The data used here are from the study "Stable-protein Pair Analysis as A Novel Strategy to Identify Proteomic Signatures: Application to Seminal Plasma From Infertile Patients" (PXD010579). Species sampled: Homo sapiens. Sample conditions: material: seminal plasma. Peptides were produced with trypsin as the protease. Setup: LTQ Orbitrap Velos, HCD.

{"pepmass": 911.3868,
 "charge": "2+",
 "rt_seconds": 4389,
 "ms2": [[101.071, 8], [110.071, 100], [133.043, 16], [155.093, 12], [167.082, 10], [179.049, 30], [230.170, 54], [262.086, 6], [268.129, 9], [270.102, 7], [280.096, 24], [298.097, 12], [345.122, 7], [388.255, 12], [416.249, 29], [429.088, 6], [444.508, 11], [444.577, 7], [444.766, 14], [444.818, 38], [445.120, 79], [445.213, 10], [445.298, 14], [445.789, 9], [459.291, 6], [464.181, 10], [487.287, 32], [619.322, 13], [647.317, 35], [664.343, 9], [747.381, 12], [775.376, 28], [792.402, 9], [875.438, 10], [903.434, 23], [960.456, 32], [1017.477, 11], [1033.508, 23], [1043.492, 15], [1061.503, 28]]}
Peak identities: 101.071 immonium Q, 110.071 immonium H, 133.043 immonium C(cam), 179.049 y(1), 230.170 whole tag, 262.086 y(2)-H2O, 270.102 internal-HC(cam)-CO, 280.096 y(2), 298.097 internal-HC(cam), 345.122 internal-C(cam)PS, 388.255 a(1), 416.249 b(1), 459.291 a(2), 464.181 y(4), 487.287 b(2), 619.322 a(3), 647.317 b(3), 747.381 a(4), 775.376 b(4), 875.438 a(5), 903.434 b(5), 960.456 b(6), 1033.508 a(7), 1043.492 b(7)-H2O, 1061.503 b(7)
Rank 1: (tmt)-WAC(cam)QQGTHC(cam)PSTC(cam)
Confidence: 99%
Formula: C71[13C]4H113N22[15N]O24S3
Calculated monoisotopic mass: 1820.7595 Da
Error: -0.3 ppm
Intensity explained: 69%
Bond coverage: 10 of 12
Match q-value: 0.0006
Species: Homo sapiens
Order taken from the database: H8-C9, P10-S11